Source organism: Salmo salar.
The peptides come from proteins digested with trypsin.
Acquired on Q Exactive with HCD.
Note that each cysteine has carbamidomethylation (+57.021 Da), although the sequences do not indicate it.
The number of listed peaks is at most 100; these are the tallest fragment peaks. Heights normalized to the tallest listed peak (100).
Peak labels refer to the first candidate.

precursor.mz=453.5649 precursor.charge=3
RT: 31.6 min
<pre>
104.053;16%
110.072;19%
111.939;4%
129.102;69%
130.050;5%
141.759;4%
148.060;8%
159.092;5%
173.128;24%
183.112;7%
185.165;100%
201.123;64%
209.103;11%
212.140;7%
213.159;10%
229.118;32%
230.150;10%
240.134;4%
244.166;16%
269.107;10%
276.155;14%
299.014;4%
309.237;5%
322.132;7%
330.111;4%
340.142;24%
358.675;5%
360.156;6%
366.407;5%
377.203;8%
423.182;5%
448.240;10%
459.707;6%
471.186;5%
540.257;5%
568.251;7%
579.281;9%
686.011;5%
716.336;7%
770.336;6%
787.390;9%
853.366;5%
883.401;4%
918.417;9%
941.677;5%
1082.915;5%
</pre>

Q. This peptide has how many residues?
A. Peptide length = 12 residues.

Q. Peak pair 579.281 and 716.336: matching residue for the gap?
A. Gap: 137.055 | Match: histidine (H) | Residue mass: 137.059

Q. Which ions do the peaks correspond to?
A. 148.060 -> y_1; 276.155 -> y_2; 377.203 -> y_3; 448.240 -> y_4; 579.281 -> y_5; 716.336 -> y_6; 358.675 -> y_6^2+; 918.417 -> y_8; 459.707 -> y_8^2+; 213.159 -> b_2; 130.050 -> y_1-H2O; 185.165 -> a_2; 340.142 -> int MAH; 360.156 -> int DLM; 471.186 -> int MAHM; 104.053 -> Imm-M; 110.072 -> Imm-H

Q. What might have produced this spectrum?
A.
- VIDLMAHMATKE (very high, 99%)

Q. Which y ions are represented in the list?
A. y1, y2, y3, y4, y5, y6 and y8.